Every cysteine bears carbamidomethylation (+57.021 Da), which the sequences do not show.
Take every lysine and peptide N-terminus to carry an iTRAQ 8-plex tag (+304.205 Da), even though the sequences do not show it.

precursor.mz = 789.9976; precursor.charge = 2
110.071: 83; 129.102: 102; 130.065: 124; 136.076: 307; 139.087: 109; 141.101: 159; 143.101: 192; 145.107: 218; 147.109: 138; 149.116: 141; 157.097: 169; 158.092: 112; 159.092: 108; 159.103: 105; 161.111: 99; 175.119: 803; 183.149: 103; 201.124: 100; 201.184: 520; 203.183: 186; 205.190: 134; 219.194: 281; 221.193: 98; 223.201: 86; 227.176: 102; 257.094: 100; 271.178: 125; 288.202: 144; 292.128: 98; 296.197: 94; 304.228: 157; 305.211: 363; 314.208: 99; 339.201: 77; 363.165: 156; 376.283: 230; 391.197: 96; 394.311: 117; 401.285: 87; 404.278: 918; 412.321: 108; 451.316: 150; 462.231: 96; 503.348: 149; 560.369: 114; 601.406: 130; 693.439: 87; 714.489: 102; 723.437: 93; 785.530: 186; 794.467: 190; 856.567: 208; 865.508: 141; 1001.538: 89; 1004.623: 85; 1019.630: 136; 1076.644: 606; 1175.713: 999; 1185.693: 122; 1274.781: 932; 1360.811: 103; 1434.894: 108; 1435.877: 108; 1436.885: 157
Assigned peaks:
  175.119 y1
  288.202 y2
  401.285 y3
  601.406 y5
  714.489 y6
  785.530 y7
  856.567 y8
  1019.630 y9
  1076.644 y10
  1175.713 y11
  404.278 b1
  503.348 b2
  560.369 b3
  723.437 b4
  794.467 b5
  865.508 b6
  158.092 y1-NH3
  271.178 y2-NH3
  376.283 a1
  129.102 internal VG-CO
  157.097 internal VG
  201.124 internal LS
  227.176 internal LL
  292.128 internal GYA
  296.197 internal LSL-H2O
  314.208 internal LSL
  363.165 internal GYAA
  391.197 internal VGYA
  136.076 imm Y
  305.211 intact tag
Rank 1: VVGYAALSLLIR
Certainty: firm, 99%
Calculated mass: 1577.9812 Da
Backbone bonds with an ion: 10 of 11
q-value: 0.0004
Source protein: AP-2 complex subunit alpha (AP1alpha, B7FY75)
Position in protein: 125-136
Measured neutral mass: 1577.981 Da
Stretches of unproven order: S8-L9

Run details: The sample was prepared from Phaeodactylum tricornutum. Sample conditions: material: cells. The proteins were cleaved with trypsin. Instrument of acquisition: LTQ Orbitrap Velos.